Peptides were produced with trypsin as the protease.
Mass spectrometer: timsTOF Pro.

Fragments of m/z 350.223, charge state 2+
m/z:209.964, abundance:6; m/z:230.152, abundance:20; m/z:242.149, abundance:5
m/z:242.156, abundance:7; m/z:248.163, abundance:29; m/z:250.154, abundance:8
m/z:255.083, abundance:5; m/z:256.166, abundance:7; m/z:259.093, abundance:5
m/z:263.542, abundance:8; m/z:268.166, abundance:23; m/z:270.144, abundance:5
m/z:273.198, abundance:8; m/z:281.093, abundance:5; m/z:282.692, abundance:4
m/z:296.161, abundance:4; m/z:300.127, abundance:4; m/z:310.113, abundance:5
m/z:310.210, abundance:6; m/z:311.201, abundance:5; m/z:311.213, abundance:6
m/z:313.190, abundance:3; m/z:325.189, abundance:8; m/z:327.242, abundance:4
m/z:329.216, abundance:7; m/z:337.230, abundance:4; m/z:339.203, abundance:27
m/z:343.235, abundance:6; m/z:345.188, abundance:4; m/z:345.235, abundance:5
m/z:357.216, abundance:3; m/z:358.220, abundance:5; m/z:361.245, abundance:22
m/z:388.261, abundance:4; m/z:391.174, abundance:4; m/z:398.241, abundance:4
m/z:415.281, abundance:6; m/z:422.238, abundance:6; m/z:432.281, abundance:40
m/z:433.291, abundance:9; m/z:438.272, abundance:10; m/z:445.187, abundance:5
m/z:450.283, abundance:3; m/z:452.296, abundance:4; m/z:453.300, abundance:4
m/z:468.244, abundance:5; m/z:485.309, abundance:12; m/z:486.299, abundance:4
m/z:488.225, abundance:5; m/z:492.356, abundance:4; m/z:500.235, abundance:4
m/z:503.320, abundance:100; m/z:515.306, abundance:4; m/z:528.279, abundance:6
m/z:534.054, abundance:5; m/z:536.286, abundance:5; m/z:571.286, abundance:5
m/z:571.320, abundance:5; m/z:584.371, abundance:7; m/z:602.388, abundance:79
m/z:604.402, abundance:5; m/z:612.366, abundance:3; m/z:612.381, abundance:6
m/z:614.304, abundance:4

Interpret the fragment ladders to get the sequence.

With m/z 350.223 and charge 2+, the precursor has a neutral mass of 698.431 Da.

With water plus a proton (19.018) as the starting point, the y ladder from the C-terminus reads:
y2 248.163: +229.145 = a gap consistent with K + T
y3 361.245: +113.082 = L/I
y4 432.281: +71.036 = A
y5 503.320: +71.039 = A
y6 602.388: +99.068 = V
End of the y ladder to MH+: 97.05 = P

The b ions, taken from the N-terminus, build up from a proton (1.007):
b? 268.166: +267.159 = a stretch that the mass alone does not identify
b? 339.203: +71.037 = A
From the last b ion to the whole peptide (MH+ - H2O): 342.23 = a stretch that the mass alone does not identify

Partial sequence: PVAAL[gap 229.145]. Each L may be isoleucine.

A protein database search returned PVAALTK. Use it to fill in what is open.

The gap of 229.145 is TK, calculated 229.143.
Its calculated mass is 698.433 Da, and the precursor gives 698.431.

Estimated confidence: 99%
Marked peaks: 230.152 = y(2)-H2O, 242.149 = internal VAA, 248.163 = y(2), 250.154 = b(3)-H2O, 256.166 = internal AAL, 268.166 = b(3), 339.203 = b(4), 343.235 = y(3)-H2O, 357.216 = internal AALT, 361.245 = y(3), 432.281 = y(4), 485.309 = y(5)-H2O, 503.320 = y(5), 584.371 = y(6)-H2O, 602.388 = y(6)